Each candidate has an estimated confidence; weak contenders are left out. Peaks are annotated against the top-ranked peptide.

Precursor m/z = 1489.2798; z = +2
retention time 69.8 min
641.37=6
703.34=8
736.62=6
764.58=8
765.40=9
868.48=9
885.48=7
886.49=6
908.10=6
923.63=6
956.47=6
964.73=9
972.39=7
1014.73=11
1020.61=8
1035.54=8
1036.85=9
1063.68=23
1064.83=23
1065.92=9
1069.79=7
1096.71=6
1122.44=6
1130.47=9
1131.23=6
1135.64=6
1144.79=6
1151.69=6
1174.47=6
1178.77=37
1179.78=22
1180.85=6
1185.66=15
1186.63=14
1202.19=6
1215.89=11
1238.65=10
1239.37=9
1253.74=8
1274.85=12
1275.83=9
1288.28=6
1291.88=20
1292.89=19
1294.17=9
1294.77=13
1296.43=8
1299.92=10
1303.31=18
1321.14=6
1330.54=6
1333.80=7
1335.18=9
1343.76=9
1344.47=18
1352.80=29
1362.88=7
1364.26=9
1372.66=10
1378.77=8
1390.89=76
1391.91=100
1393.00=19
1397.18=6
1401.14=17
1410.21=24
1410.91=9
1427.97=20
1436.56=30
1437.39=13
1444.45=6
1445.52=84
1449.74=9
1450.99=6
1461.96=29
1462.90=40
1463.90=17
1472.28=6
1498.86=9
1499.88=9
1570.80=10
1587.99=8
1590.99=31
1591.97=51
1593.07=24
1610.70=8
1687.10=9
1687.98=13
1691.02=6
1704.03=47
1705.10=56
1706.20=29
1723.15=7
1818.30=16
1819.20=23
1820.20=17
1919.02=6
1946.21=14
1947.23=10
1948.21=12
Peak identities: 703.34 = y7 | 1587.99 = y15 | 764.58 = b7 | 964.73 = b9 | 1063.68 = b10 | 1178.77 = b11 | 1291.88 = b12 | 1390.89 = b13 | 1461.96 = b14 | 1590.99 = b15 | 1704.03 = b16 | 1946.21 = b18 | 885.48 = y9-H2O | 1570.80 = y15-NH3 | 736.62 = a7 | 1362.88 = a13 | 1274.85 = b12-NH3 or y12 | 1687.10 = b16-NH3 or y16 | 1179.78 = b11 M+1 | 1292.89 = b12 M+1 | 1705.10 = b16 M+1 | 1947.23 = b18 M+1
Ranked matches:
- RVPTPNVSLVDLVAELNQEVTAEEVNAA: 99%
Elemental formula: C128H213N35O46; Precursor error: +1.6 ppm; Share of listed intensity explained: 30%; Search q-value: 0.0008; Measured neutral mass: 2976.545 Da

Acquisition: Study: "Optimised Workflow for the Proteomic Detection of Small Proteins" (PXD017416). Species of origin: Bacillus subtilis subsp. subtilis str. 168. Experimental condition: strain: 168 trp+; material: cells (intracellular proteins); extract: Lys-C digest; method: LTQ Orbitrap Elite, CID. Fragmentation = CID. Fragments were measured at unit resolution, so match them within 0.5 m/z.